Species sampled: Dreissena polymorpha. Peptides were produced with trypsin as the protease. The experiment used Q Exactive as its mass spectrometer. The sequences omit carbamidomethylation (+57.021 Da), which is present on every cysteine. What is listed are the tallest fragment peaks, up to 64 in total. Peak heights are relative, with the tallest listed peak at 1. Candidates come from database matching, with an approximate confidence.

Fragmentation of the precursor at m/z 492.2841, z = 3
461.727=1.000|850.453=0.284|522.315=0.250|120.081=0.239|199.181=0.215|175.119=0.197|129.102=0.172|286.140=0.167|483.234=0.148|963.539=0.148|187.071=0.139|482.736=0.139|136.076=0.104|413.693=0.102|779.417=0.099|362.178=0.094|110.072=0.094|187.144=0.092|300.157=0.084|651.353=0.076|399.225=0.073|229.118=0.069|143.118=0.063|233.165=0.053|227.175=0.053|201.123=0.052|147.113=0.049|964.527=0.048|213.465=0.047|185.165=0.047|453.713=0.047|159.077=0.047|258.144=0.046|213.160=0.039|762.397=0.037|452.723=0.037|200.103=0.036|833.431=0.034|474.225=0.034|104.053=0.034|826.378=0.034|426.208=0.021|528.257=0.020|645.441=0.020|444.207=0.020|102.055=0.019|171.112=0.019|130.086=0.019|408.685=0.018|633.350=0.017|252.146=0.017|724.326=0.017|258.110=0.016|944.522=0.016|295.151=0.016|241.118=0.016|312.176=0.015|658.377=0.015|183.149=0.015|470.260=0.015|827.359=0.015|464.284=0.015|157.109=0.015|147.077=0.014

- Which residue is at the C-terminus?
  R, arginine.

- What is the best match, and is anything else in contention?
  ILDAVIAQEPIHR
Estimated probability: 99%

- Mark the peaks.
  102.06: immonium E
110.07: immonium H
157.11: y1-H2O
175.12: y1
199.18: a2
227.18: b2
286.14: int DAV
295.15: y2-NH3
300.16: int LDA
312.18: y2
399.23: int LDAV
522.32: y4
633.35: y5-H2O
651.35: y5
762.40: y6-NH3
779.42: y6
833.43: y7-NH3
850.45: y7
963.54: y8